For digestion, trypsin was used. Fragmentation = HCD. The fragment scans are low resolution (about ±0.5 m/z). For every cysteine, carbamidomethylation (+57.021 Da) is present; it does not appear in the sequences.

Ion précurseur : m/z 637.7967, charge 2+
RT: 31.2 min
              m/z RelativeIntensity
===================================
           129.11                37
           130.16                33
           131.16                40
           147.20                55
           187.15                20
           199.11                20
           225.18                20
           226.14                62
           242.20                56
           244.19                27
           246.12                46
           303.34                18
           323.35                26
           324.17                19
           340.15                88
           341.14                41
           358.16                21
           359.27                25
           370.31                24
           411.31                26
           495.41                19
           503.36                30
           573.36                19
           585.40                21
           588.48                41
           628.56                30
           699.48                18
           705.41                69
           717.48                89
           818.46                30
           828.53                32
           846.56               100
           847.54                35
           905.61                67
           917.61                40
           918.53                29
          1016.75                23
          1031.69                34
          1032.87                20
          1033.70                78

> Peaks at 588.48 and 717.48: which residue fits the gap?
The spacing of 129.00 matches glutamate (E), whose residue mass is 129.04.

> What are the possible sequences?
ENNAEENDLVK (prob. 99%)

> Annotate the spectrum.
y1-H2O	129.11
y1	147.20
b2-H2O	226.14
b2	244.19
b3-H2O	340.15
b3	358.16
y3 or y6^2	359.27
b4-H2O	411.31
y10^2	573.36
y5	588.48
y6-H2O	699.48
y6	717.48
y7	846.56
y7 isotope	847.54
y8	917.61
y8 isotope	918.53
y9	1031.69
y9 isotope	1032.87

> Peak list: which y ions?
y1, y5, y6, y7, y8, y9 and y10.